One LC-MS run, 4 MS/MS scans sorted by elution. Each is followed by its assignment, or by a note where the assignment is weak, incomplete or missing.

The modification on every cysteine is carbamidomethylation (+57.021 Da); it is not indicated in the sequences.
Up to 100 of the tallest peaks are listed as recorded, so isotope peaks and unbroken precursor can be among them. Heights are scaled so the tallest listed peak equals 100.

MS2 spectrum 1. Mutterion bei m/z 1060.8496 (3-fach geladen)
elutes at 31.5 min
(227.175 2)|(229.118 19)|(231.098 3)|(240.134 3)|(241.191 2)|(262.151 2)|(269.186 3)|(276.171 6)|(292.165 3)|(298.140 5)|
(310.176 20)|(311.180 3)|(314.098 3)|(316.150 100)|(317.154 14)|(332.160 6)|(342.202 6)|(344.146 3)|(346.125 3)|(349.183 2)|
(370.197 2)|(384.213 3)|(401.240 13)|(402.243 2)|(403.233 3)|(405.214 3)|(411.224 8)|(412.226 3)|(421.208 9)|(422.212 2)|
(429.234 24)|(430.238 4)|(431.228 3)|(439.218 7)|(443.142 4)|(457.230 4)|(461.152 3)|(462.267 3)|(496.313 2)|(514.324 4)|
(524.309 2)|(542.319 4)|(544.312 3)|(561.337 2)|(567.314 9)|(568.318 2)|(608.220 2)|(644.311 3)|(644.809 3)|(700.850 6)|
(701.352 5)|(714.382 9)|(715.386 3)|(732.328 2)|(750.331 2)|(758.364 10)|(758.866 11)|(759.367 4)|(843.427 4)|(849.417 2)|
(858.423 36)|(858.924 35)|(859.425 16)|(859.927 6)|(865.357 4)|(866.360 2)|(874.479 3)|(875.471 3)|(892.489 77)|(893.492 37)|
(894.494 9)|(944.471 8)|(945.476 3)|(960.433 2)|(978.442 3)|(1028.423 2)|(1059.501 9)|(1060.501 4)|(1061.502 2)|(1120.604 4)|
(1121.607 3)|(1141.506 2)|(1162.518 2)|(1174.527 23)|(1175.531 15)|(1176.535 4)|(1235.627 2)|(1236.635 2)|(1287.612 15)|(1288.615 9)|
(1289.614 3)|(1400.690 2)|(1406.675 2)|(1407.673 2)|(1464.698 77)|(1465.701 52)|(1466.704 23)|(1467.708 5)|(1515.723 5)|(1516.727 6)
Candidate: no peptide assigned
Precursor neutral mass: 3179.527 Da

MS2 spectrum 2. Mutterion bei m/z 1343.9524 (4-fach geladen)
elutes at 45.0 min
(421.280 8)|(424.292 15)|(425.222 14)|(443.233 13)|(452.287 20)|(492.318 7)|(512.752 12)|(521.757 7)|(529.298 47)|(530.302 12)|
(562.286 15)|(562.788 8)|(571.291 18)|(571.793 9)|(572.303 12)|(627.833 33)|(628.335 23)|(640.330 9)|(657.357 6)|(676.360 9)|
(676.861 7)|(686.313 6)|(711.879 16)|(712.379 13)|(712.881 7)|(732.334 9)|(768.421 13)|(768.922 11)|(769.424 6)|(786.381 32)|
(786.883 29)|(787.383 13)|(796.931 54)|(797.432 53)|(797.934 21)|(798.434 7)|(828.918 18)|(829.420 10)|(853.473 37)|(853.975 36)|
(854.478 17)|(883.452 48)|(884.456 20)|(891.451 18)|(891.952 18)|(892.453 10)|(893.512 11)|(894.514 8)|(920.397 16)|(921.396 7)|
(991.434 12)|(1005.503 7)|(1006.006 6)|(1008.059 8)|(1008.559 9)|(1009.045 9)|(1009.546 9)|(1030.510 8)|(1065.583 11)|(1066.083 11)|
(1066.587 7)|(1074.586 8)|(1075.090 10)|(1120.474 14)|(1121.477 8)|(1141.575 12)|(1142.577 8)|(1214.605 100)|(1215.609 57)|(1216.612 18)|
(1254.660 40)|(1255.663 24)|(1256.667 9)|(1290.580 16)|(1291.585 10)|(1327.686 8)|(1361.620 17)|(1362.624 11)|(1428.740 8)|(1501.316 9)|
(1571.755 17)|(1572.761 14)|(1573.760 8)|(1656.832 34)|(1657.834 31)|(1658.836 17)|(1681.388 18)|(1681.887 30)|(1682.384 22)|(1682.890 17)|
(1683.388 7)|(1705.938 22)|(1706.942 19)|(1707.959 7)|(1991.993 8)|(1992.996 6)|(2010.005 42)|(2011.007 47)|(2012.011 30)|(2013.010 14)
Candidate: unknown
Precursor neutral mass: 5371.780 Da

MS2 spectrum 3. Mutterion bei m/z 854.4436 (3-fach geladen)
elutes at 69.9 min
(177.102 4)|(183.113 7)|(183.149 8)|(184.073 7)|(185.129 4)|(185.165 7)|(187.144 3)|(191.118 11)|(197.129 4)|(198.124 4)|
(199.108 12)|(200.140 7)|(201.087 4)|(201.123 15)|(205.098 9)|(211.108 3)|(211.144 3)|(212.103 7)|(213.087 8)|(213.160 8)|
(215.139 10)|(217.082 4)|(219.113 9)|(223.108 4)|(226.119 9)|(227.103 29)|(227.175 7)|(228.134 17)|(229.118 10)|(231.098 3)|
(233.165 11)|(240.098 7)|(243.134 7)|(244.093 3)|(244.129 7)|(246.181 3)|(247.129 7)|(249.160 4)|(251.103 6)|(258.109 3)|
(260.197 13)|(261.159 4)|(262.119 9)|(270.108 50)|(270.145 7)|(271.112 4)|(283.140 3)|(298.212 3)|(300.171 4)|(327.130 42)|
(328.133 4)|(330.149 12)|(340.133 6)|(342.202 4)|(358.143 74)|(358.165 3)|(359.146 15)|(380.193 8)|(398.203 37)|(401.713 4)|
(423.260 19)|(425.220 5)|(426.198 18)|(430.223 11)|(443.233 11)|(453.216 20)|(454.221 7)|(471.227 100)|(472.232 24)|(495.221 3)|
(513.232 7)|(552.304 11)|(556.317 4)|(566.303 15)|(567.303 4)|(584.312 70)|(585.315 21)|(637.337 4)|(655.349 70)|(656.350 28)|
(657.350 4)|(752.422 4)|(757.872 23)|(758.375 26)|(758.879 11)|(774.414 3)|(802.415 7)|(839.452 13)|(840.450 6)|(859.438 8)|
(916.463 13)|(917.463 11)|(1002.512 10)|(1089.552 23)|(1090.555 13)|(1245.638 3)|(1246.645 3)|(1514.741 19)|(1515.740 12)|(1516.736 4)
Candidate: no confident match
Precursor neutral mass: 2560.309 Da

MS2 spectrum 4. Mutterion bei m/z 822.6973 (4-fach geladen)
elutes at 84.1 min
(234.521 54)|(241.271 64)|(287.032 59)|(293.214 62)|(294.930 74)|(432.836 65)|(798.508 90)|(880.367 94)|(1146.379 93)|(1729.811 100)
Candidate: YIDDLEMVQRIIFIATVEAFQAAKLAYR, probability 30%
Precursor neutral mass: 3286.760 Da
Identified fragments: b7 (880.367)

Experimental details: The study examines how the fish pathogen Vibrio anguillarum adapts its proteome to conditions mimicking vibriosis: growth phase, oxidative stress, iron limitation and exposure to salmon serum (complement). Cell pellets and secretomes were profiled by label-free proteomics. Protease used: trypsin. Tandem mass spectra were obtained on Q Exactive by means of HCD fragmentation.